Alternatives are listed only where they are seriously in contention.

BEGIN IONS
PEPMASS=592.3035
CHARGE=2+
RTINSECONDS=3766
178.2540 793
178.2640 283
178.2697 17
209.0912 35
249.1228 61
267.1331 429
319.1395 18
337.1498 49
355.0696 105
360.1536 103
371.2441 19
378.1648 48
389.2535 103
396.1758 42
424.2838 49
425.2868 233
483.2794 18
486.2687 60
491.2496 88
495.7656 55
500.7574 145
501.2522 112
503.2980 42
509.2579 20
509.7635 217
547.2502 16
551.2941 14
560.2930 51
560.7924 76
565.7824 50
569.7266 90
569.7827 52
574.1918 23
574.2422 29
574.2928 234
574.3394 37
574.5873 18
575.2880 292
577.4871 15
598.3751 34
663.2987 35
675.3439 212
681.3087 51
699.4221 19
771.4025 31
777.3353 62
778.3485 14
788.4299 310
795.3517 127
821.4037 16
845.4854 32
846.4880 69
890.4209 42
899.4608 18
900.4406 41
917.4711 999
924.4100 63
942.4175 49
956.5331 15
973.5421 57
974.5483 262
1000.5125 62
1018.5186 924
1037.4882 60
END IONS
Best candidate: KLFNGDLETF
Confidence in the match: secure, 99%
Could also be: n/a
Mods: none
Calculated monoisotopic mass: 1182.5921 Da
Mass error: +0.3 ppm
Explained intensity: 57%
Backbone bonds with an ion: 7 of 9
Source protein: SLIT-ROBO Rho GTPase-activating protein 1 (SRGAP1, Q7Z6B7)
Residues: 502-511
Species: Homo sapiens
Measured neutral mass: 1182.592 Da
Order not shown by the fragments: K1-L2, G5-D6
Fragment matches: {"249.1228": "y(2)-H2O", "267.1331": "y(2)", "319.1395": "internal FNG", "371.2441": "b(3)-H2O", "378.1648": "y(3)-H2O", "389.2535": "b(3)", "396.1758": "y(3)", "486.2687": "b(4)-NH3", "491.2496": "y(4)-H2O", "500.7574": "b(9)-H2O++", "501.2522": "b(9)-NH3++", "503.2980": "b(4)", "509.2579": "y(4)", "509.7635": "b(9)++", "663.2987": "y(6)-H2O", "675.3439": "b(6)", "681.3087": "y(6)", "771.4025": "b(7)-NH3", "777.3353": "y(7)-H2O", "788.4299": "b(7)", "795.3517": "y(7)", "899.4608": "b(8)-H2O", "900.4406": "b(8)-NH3", "917.4711": "b(8)", "924.4100": "y(8)-H2O", "942.4175": "y(8)", "1000.5125": "b(9)-H2O", "1018.5186": "b(9)", "1037.4882": "y(9)-H2O"}

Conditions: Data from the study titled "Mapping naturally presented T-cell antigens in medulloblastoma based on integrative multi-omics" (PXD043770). Taxonomy: Homo sapiens. Experimental condition: material: brain tumor tissue; clinical group: medulloblastoma; extract: HLA class I immunoprecipitation (W6/32). No protease was used to prepare these peptides. Instrument: Orbitrap Fusion Lumos; fragmentation: CID.